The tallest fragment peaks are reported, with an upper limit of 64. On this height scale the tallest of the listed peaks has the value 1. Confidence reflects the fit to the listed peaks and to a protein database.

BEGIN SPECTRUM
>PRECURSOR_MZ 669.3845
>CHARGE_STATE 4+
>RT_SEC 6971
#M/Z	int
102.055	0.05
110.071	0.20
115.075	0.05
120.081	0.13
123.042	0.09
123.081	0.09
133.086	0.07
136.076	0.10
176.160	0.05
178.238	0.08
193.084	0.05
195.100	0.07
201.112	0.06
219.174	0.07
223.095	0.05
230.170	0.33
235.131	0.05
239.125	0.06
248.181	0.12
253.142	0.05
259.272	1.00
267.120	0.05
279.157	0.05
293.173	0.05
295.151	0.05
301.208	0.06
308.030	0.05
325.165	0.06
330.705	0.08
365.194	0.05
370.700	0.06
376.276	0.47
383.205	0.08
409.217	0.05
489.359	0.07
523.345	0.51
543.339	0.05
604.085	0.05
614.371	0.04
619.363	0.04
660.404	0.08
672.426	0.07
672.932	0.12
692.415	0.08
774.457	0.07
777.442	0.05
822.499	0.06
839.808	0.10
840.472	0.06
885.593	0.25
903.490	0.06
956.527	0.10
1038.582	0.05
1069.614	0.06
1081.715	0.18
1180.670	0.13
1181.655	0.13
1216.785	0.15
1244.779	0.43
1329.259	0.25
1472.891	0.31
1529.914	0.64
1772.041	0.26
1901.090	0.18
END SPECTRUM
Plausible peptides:
- (+229.16)-LAGGK(+229.16)PVYVEGLEENHFK(+229.16) (0.99)
Modifications: a TMT 6/10/11-plex tag on the N-terminus, a TMT 6/10/11-plex tag on K5 and a TMT 6/10/11-plex tag on K18
Chemical formula: C115[13C]12H199N26[15N]3O33
Calculated mass: 2673.5099 Da
Precursor mass error: -0.4 ppm
Explained intensity: 52%
Bond coverage: 11 of 17
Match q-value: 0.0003
Organism: Bacillus subtilis
Precursor neutral mass: 2673.509 Da
Order not shown by the fragments: L1-K5, P6-V7, L12-E13
Peak annotations: y1 at 376.28, y2 at 523.35, y3 at 660.40, y3^2 at 330.71, y5 at 903.49, b5 at 885.59, b7 at 1081.72, b8 at 1244.78, b9^2 at 672.43, b10 at 1472.89, b11 at 1529.91, b13 at 1772.04, b14 at 1901.09, a8 at 1216.79, immonium E at 102.06, immonium H at 110.07, immonium F at 120.08, immonium Y at 136.08, whole tag at 230.17

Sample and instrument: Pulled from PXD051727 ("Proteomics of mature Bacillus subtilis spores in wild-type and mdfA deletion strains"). The sample was taken from Bacillus subtilis PY79. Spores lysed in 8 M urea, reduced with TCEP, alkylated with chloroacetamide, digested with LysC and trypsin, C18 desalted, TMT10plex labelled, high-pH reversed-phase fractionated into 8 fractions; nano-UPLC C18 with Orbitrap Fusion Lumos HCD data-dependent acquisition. Conditions of this sample: strain: PY79; material: mature spores; extract: high pH reversed-phase peptide fraction; fraction: 5. Proteolytic enzyme: trypsin.